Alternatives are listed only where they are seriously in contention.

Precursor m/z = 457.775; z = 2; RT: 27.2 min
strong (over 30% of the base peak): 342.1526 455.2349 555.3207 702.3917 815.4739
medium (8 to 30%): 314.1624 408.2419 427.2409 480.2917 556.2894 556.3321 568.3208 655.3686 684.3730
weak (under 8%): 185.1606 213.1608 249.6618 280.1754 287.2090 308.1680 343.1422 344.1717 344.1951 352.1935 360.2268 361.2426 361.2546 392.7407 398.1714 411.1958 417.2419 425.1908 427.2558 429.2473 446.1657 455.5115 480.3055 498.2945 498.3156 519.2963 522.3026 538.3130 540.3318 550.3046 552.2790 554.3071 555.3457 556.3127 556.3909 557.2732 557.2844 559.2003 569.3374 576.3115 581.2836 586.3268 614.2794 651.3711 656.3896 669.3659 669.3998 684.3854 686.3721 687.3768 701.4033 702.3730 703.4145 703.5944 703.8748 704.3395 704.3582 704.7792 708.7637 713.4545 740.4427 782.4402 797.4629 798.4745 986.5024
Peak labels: 702.3917: y6 | 342.1526: internal FGH | 815.4739: y7 | 455.2349: internal LFGH | 555.3207: y5 | 480.2917: y4-H2O | 408.2419: y7^2 | 213.1608: b2 | 554.3071: b5 | 417.2419: b4 | 308.1680: internal GHL | 498.2945: y4 | 352.1935: internal HLT | 361.2426: y3 | 360.2268: b3 | 797.4629: y7-H2O | 684.3854: y6-H2O
Suggested sequence: VLFGHLTK
Conf.: fairly high, 95%
Elemental formula: C44H71N11O10
Monoisotopic mass: 913.5385 Da
Cleavages seen: 5 of 7
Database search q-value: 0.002
Taxon: Homo sapiens
Measured neutral mass: 913.535 Da

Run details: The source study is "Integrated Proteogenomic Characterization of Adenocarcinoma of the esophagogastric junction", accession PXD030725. The origin of the sample is Homo sapiens. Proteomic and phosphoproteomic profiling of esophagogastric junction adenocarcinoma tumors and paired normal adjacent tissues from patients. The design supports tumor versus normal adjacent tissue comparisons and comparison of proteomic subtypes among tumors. Recorded for this sample: material: esophagogastric junction tissue. Cleavage enzyme: trypsin. MS/MS acquired on autoflex.